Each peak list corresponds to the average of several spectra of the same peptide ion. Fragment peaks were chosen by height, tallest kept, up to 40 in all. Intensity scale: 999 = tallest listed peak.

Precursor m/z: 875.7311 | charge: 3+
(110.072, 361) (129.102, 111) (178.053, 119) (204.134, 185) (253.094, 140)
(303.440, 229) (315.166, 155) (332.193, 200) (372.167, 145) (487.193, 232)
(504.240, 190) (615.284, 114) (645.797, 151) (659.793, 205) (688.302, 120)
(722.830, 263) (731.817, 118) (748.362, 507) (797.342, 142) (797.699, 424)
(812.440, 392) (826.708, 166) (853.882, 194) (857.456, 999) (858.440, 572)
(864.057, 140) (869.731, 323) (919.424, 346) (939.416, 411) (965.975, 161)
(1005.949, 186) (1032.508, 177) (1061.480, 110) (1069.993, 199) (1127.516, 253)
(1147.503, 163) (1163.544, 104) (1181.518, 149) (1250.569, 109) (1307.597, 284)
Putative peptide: FSHDKSSTQYHGSMLGNPFGDQGK [secure, 99%]
Mods: none
Monoisotopic mass: 2624.1714 Da
Bond coverage: 15 of 23
Ion assignments:
  110.072 immonium H
  129.102 y(1)-H2O+
  204.134 y(2)+
  253.094 internal HD
  315.166 y(3)-NH3+
  332.193 y(3)+
  372.167 b(3)+
  487.193 b(4)+
  504.240 y(5)+
  615.284 b(5)+
  645.797 y(13)-NH3++
  659.793 b(11)++
  688.302 b(12)++
  722.830 y(14)++
  731.817 b(13)++
  748.362 y(7)+
  797.342 b(14)++
  797.699 y(22)+++
  826.708 y(23)+++
  853.882 b(15)++
  869.731 precursor-H2O+++
  919.424 y(9)+
  939.416 b(17)++
  1005.949 y(19)++
  1032.508 y(10)+
  1061.480 b(19)++
  1069.993 y(20)++
  1127.516 y(21)++
  1147.503 b(21)++
  1163.544 y(11)+
  1181.518 b(10)+
  1250.569 y(12)+
  1307.597 y(13)+

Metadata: Source species: Escherichia coli. Fragmentation by HCD.